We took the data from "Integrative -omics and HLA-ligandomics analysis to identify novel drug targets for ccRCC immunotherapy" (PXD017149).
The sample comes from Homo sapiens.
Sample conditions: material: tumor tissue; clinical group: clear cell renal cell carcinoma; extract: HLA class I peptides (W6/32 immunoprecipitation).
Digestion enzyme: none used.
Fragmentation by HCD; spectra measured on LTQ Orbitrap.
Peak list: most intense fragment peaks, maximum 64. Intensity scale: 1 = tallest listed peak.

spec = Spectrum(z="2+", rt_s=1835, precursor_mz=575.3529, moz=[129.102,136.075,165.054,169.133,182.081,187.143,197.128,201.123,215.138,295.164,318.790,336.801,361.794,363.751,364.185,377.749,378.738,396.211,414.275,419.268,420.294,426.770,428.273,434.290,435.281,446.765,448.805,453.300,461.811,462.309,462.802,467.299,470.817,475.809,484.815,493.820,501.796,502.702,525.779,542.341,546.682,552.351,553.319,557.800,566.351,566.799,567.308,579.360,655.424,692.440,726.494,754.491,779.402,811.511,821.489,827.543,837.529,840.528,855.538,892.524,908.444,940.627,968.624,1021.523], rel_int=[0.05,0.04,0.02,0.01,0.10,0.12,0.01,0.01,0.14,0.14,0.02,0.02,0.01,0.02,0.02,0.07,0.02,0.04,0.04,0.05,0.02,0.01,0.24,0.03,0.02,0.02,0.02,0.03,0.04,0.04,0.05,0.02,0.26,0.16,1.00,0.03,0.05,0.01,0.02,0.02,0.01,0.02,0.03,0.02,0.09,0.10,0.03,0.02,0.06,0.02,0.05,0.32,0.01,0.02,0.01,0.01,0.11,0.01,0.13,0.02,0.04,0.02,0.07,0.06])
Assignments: 182.08: y1 +Y | 295.16: y2 +L | 396.21: y3 +T | 542.34: b4 | 655.42: b5 +L | 754.49: b6 +V | 377.75: b6++ | 855.54: b7 +T | 428.27: b7++ | 968.62: b8 +L | 484.82: b8++ | 837.53: b7-H2O | 419.27: b7-H2O++ | 475.81: b8-H2O++ | 726.49: a6 | 827.54: a7 | 940.63: a8 | 566.35: parent-H2O++ | 187.14: internal TL-CO | 197.13: internal TL-H2O | 201.12: internal VT | 215.14: internal TL | 136.08: Imm-Y
Best candidate: KRKELVTLY
Confidence: 0.99
Other possibilities: none close
Chemical formula: C53H92N14O14; Calculated mass: 1148.6917 Da; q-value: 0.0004; Organism: Homo sapiens; Neutral mass: 1148.691 Da
Likely interfering peptide: EEAEIIRKY/2 at m/z 575.81, with 579.36: y4 | 692.44: y5 | 821.49: y6 | 892.52: y7